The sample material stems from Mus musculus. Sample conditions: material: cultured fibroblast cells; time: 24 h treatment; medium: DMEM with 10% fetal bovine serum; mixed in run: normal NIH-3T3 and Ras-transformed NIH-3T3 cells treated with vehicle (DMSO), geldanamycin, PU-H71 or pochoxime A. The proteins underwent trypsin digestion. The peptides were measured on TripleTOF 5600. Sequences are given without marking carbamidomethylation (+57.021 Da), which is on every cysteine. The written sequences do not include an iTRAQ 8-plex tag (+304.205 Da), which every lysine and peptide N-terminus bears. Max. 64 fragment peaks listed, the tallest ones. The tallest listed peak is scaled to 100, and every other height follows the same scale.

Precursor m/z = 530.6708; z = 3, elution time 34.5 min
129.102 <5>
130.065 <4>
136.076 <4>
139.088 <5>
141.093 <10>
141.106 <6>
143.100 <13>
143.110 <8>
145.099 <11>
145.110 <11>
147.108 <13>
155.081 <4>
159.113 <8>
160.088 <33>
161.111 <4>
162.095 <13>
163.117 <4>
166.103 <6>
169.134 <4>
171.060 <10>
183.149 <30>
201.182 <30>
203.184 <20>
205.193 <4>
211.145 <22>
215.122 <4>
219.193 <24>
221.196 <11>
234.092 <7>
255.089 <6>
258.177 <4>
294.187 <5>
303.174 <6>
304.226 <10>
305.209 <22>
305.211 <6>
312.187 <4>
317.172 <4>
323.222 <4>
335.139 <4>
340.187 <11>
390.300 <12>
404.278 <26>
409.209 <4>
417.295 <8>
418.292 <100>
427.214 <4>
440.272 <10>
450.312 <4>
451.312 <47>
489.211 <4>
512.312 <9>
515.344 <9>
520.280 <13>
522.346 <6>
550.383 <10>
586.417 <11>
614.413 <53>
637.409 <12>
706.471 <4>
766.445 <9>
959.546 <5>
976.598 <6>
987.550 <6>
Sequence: LPVPLESVK (0.99)
PTMs: only the fixed ones
Formula: C60[13C]14H128N16[15N]2O19
Calculated mass: 1589.0014 Da
Mass error: -6.8 ppm
Backbone bonds with an ion: 8 of 8
Source protein: E3 SUMO-protein ligase RanBP2 (Ranbp2, Q9ERU9)
Location: 735-743
Precursor neutral mass: 1588.991 Da
Stretches of unproven order: none
Ions assigned:
305.21: tag ion
390.30: a1
418.29: b1
427.21: internal-PLES
440.27: y5^2+
451.31: y1
515.34: b2
550.38: y2
586.42: a3
614.41: b3
637.41: y3
766.45: y4
976.60: y6